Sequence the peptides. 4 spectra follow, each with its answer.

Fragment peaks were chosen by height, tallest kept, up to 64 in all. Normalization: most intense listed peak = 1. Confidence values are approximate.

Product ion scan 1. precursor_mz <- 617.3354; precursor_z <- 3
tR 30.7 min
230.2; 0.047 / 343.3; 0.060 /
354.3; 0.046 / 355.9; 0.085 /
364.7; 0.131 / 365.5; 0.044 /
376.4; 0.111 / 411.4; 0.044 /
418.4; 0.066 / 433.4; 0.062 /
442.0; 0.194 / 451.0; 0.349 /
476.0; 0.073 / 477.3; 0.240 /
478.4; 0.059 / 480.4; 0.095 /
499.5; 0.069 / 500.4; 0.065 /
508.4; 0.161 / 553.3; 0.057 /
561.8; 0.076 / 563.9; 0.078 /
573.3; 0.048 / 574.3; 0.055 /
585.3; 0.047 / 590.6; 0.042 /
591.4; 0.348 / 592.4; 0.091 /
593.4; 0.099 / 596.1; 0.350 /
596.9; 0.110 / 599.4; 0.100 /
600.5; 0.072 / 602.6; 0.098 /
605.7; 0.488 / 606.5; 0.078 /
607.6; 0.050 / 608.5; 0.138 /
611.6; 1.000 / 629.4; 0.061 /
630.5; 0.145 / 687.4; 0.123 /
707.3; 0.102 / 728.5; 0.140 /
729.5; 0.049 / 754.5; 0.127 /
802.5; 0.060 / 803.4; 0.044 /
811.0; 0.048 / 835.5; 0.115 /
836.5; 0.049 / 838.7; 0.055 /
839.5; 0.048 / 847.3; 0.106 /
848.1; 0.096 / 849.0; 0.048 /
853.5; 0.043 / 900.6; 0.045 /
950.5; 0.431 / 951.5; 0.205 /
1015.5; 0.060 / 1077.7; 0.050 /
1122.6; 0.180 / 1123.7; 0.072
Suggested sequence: [+229.1629]-LHLNQN[+0.9840]GDHNTK[+229.1629] (high, 99%)
PTMs: a TMT 6/10/11-plex tag on the N-terminus, deamidation on N6 and a TMT 6/10/11-plex tag on K12
Fragment annotation:
230.2; 0.047 <?> / 343.3; 0.060 <b1> /
354.3; 0.046 <b4^2+> / 355.9; 0.085 <?> /
364.7; 0.131 <y4^2+> / 365.5; 0.044 <?> /
376.4; 0.111 <y1> / 411.4; 0.044 <?> /
418.4; 0.066 <b5^2+> / 433.4; 0.062 <?> /
442.0; 0.194 <y6-H2O^2+> / 451.0; 0.349 <y6^2+> /
476.0; 0.073 <b6^2+> / 477.3; 0.240 <y2> /
478.4; 0.059 <y2 M+1> / 480.4; 0.095 <b2> /
499.5; 0.069 <?> / 500.4; 0.065 <?> /
508.4; 0.161 <y7^2+> / 553.3; 0.057 <?> /
561.8; 0.076 <b8^2+> / 563.9; 0.078 <?> /
573.3; 0.048 <y3-H2O> / 574.3; 0.055 <y3-NH3> /
585.3; 0.047 <?> / 590.6; 0.042 <?> /
591.4; 0.348 <y3> / 592.4; 0.091 <y3 M+1> /
593.4; 0.099 <b3> / 596.1; 0.350 <?> /
596.9; 0.110 <?> / 599.4; 0.100 <?> /
600.5; 0.072 <?> / 602.6; 0.098 <?> /
605.7; 0.488 <?> / 606.5; 0.078 <?> /
607.6; 0.050 <?> / 608.5; 0.138 <?> /
611.6; 1.000 <precursor-H2O^3+> / 629.4; 0.061 <y9^2+> /
630.5; 0.145 <b9^2+> / 687.4; 0.123 <b10^2+> /
707.3; 0.102 <b4> / 728.5; 0.140 <y4> /
729.5; 0.049 <y4 M+1> / 754.5; 0.127 <y11^2+> /
802.5; 0.060 <?> / 803.4; 0.044 <?> /
811.0; 0.048 <?> / 835.5; 0.115 <b5> /
836.5; 0.049 <b5 M+1> / 838.7; 0.055 <?> /
839.5; 0.048 <?> / 847.3; 0.106 <?> /
848.1; 0.096 <?> / 849.0; 0.048 <?> /
853.5; 0.043 <?> / 900.6; 0.045 <y6> /
950.5; 0.431 <b6> / 951.5; 0.205 <b6 M+1> /
1015.5; 0.060 <y7> / 1077.7; 0.050 <?> /
1122.6; 0.180 <b8> / 1123.7; 0.072 <b8 M+1>

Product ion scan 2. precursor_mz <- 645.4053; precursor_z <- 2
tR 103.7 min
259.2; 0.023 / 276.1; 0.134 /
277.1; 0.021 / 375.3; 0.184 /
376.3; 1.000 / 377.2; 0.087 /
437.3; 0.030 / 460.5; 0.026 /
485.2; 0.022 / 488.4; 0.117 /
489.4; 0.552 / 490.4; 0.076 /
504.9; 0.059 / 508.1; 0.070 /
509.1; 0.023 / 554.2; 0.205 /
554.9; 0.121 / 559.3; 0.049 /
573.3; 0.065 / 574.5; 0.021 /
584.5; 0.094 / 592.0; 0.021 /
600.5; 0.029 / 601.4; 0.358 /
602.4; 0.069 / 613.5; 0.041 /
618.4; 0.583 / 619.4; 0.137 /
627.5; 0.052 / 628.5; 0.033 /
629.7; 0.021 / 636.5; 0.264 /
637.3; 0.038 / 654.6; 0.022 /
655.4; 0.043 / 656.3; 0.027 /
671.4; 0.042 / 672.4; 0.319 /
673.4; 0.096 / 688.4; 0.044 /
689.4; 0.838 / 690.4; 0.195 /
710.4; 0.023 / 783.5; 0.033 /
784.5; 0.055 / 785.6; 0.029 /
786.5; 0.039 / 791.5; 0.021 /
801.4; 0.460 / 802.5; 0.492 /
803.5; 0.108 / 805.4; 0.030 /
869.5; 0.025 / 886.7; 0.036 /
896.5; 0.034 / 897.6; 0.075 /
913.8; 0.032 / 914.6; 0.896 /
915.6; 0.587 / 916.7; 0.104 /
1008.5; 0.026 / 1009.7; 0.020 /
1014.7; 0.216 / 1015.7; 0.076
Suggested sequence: FQVLLAELK[+229.1629] (high, 99%)
PTMs: a TMT 6/10/11-plex tag on K9
Fragment annotation:
259.2; 0.023 <b2-NH3> / 276.1; 0.134 <b2> /
277.1; 0.021 <?> / 375.3; 0.184 <b3> /
376.3; 1.000 <y1> / 377.2; 0.087 <y1 M+1> /
437.3; 0.030 <?> / 460.5; 0.026 <?> /
485.2; 0.022 <?> / 488.4; 0.117 <b4> /
489.4; 0.552 <y2> / 490.4; 0.076 <y2 M+1> /
504.9; 0.059 <?> / 508.1; 0.070 <?> /
509.1; 0.023 <?> / 554.2; 0.205 <?> /
554.9; 0.121 <?> / 559.3; 0.049 <?> /
573.3; 0.065 <?> / 574.5; 0.021 <?> /
584.5; 0.094 <?> / 592.0; 0.021 <?> /
600.5; 0.029 <?> / 601.4; 0.358 <b5> /
602.4; 0.069 <b5 M+1> / 613.5; 0.041 <?> /
618.4; 0.583 <y3> / 619.4; 0.137 <y3 M+1> /
627.5; 0.052 <?> / 628.5; 0.033 <?> /
629.7; 0.021 <?> / 636.5; 0.264 <precursor-H2O^2+> /
637.3; 0.038 <?> / 654.6; 0.022 <?> /
655.4; 0.043 <b6-NH3> / 656.3; 0.027 <?> /
671.4; 0.042 <y4-H2O> / 672.4; 0.319 <b6> /
673.4; 0.096 <b6 M+1> / 688.4; 0.044 <?> /
689.4; 0.838 <y4> / 690.4; 0.195 <y4 M+1> /
710.4; 0.023 <?> / 783.5; 0.033 <b7-H2O> /
784.5; 0.055 <?> / 785.6; 0.029 <?> /
786.5; 0.039 <?> / 791.5; 0.021 <?> /
801.4; 0.460 <b7> / 802.5; 0.492 <y5> /
803.5; 0.108 <y5 M+1> / 805.4; 0.030 <?> /
869.5; 0.025 <?> / 886.7; 0.036 <?> /
896.5; 0.034 <b8-H2O> / 897.6; 0.075 <?> /
913.8; 0.032 <?> / 914.6; 0.896 <b8> /
915.6; 0.587 <y6> / 916.7; 0.104 <y6 M+1> /
1008.5; 0.026 <?> / 1009.7; 0.020 <?> /
1014.7; 0.216 <y7> / 1015.7; 0.076 <y7 M+1>

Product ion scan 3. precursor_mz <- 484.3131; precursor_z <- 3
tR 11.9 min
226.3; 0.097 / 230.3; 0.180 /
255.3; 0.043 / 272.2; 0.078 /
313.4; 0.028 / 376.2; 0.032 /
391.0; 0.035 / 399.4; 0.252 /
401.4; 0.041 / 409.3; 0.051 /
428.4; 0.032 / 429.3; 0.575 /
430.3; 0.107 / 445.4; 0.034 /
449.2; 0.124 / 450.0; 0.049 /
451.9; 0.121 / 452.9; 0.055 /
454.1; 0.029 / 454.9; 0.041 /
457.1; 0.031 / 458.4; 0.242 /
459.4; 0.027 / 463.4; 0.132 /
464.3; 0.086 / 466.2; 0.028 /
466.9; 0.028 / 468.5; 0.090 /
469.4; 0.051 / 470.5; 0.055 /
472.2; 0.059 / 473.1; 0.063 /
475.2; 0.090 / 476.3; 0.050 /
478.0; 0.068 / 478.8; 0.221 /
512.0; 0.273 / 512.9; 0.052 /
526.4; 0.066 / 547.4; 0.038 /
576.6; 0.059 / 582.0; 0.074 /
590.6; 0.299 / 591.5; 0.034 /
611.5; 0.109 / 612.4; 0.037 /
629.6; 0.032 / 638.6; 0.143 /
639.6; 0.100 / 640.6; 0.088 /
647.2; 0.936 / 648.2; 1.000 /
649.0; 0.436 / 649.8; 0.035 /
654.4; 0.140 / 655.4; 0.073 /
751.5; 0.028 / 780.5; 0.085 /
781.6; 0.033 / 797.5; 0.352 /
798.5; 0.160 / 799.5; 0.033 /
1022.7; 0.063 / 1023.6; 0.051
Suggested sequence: K[+229.1629]APQPAK[+229.1629]PR (fairly high, 95%)
PTMs: a TMT 6/10/11-plex tag on K1 and a TMT 6/10/11-plex tag on K7
Fragment annotation:
226.3; 0.097 <?> / 230.3; 0.180 <?> /
255.3; 0.043 <?> / 272.2; 0.078 <y2> /
313.4; 0.028 <?> / 376.2; 0.032 <b5^2+> /
391.0; 0.035 <?> / 399.4; 0.252 <y5^2+> /
401.4; 0.041 <a2> / 409.3; 0.051 <?> /
428.4; 0.032 <?> / 429.3; 0.575 <b2> /
430.3; 0.107 <b2 M+1> / 445.4; 0.034 <?> /
449.2; 0.124 <?> / 450.0; 0.049 <?> /
451.9; 0.121 <?> / 452.9; 0.055 <?> /
454.1; 0.029 <?> / 454.9; 0.041 <?> /
457.1; 0.031 <?> / 458.4; 0.242 <?> /
459.4; 0.027 <?> / 463.4; 0.132 <y6^2+> /
464.3; 0.086 <?> / 466.2; 0.028 <?> /
466.9; 0.028 <?> / 468.5; 0.090 <?> /
469.4; 0.051 <?> / 470.5; 0.055 <?> /
472.2; 0.059 <?> / 473.1; 0.063 <?> /
475.2; 0.090 <?> / 476.3; 0.050 <?> /
478.0; 0.068 <?> / 478.8; 0.221 <?> /
512.0; 0.273 <y7^2+> / 512.9; 0.052 <?> /
526.4; 0.066 <b3> / 547.4; 0.038 <y8^2+> /
576.6; 0.059 <?> / 582.0; 0.074 <?> /
590.6; 0.299 <b7^2+> / 591.5; 0.034 <?> /
611.5; 0.109 <y3-H2O> / 612.4; 0.037 <?> /
629.6; 0.032 <?> / 638.6; 0.143 <?> /
639.6; 0.100 <?> / 640.6; 0.088 <?> /
647.2; 0.936 <?> / 648.2; 1.000 <?> /
649.0; 0.436 <?> / 649.8; 0.035 <?> /
654.4; 0.140 <b4> / 655.4; 0.073 <b4 M+1> /
751.5; 0.028 <b5> / 780.5; 0.085 <y5-NH3> /
781.6; 0.033 <y5-NH3 M+1> / 797.5; 0.352 <y5> /
798.5; 0.160 <y5 M+1> / 799.5; 0.033 <?> /
1022.7; 0.063 <y7> / 1023.6; 0.051 <y7 M+1>

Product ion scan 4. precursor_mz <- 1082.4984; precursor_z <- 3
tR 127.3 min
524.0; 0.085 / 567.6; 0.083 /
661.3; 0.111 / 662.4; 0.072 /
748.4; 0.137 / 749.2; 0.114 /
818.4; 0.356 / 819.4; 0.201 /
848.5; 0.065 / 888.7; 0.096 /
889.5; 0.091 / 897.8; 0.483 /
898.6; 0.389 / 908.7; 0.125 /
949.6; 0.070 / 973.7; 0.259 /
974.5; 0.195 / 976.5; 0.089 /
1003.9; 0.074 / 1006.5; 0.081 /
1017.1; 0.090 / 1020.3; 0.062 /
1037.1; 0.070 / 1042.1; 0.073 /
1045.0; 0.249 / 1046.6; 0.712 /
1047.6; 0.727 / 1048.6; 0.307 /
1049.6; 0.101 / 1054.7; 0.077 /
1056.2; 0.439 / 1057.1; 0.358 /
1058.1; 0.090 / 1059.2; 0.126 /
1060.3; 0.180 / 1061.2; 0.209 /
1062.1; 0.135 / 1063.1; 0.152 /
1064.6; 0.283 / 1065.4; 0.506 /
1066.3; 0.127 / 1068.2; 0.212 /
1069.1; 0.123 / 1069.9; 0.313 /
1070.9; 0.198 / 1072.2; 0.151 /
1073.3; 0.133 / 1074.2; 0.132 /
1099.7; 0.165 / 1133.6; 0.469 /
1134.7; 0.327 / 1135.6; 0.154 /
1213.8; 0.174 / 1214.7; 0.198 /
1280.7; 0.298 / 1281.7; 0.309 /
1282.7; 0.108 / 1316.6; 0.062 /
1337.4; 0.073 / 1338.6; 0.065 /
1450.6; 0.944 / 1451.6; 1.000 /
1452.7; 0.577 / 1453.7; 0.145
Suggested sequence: [+229.1629]-WDNDDMTDDIPESSLFSPMPSEEK[+229.1629] with an M+2 precursor (fairly high, 90%)
PTMs: a TMT 6/10/11-plex tag on the N-terminus and a TMT 6/10/11-plex tag on K24
Fragment annotation:
524.0; 0.085 <y7^2+> / 567.6; 0.083 <y8^2+> /
661.3; 0.111 <?> / 662.4; 0.072 <?> /
748.4; 0.137 <?> / 749.2; 0.114 <?> /
818.4; 0.356 <y5> / 819.4; 0.201 <y5 M+1> /
848.5; 0.065 <?> / 888.7; 0.096 <?> /
889.5; 0.091 <?> / 897.8; 0.483 <y14^2+> /
898.6; 0.389 <?> / 908.7; 0.125 <?> /
949.6; 0.070 <y6> / 973.7; 0.259 <?> /
974.5; 0.195 <?> / 976.5; 0.089 <?> /
1003.9; 0.074 <?> / 1006.5; 0.081 <b6> /
1017.1; 0.090 <?> / 1020.3; 0.062 <?> /
1037.1; 0.070 <?> / 1042.1; 0.073 <?> /
1045.0; 0.249 <?> / 1046.6; 0.712 <y7> /
1047.6; 0.727 <?> / 1048.6; 0.307 <?> /
1049.6; 0.101 <?> / 1054.7; 0.077 <?> /
1056.2; 0.439 <b16^2+> / 1057.1; 0.358 <?> /
1058.1; 0.090 <?> / 1059.2; 0.126 <?> /
1060.3; 0.180 <?> / 1061.2; 0.209 <?> /
1062.1; 0.135 <?> / 1063.1; 0.152 <?> /
1064.6; 0.283 <?> / 1065.4; 0.506 <?> /
1066.3; 0.127 <?> / 1068.2; 0.212 <?> /
1069.1; 0.123 <?> / 1069.9; 0.313 <?> /
1070.9; 0.198 <?> / 1072.2; 0.151 <?> /
1073.3; 0.133 <?> / 1074.2; 0.132 <?> /
1099.7; 0.165 <b17^2+> / 1133.6; 0.469 <y8> /
1134.7; 0.327 <y8 M+1> / 1135.6; 0.154 <?> /
1213.8; 0.174 <b19^2+> / 1214.7; 0.198 <?> /
1280.7; 0.298 <y9> / 1281.7; 0.309 <?> /
1282.7; 0.108 <?> / 1316.6; 0.062 <?> /
1337.4; 0.073 <?> / 1338.6; 0.065 <?> /
1450.6; 0.944 <b10> / 1451.6; 1.000 <b10 M+1> /
1452.7; 0.577 <?> / 1453.7; 0.145 <?>

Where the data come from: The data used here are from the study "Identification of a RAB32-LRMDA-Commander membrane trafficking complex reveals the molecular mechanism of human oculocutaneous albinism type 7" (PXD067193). The sample is from Homo sapiens. GFP-trap pulldowns from stably transduced cells; on-bead reduction, alkylation, trypsin digestion; TMT 10plex/TMTpro16 labelling, pooling, high-pH RP fractionation; nano-LC Orbitrap Fusion SPS-MS3 data-dependent acquisition; Proteome Discoverer quantification. Conditions of this sample: material: GFP-trap pulldown from cultured cells; treatment: GFP-trap pull-down; method: TMT 10plex, high-pH fractionated, SPS-MS3, Proteome Discoverer result file. Proteins were proteolysed with trypsin. Note that fragmentation was by CID. Fragment tolerance: 0.5 m/z.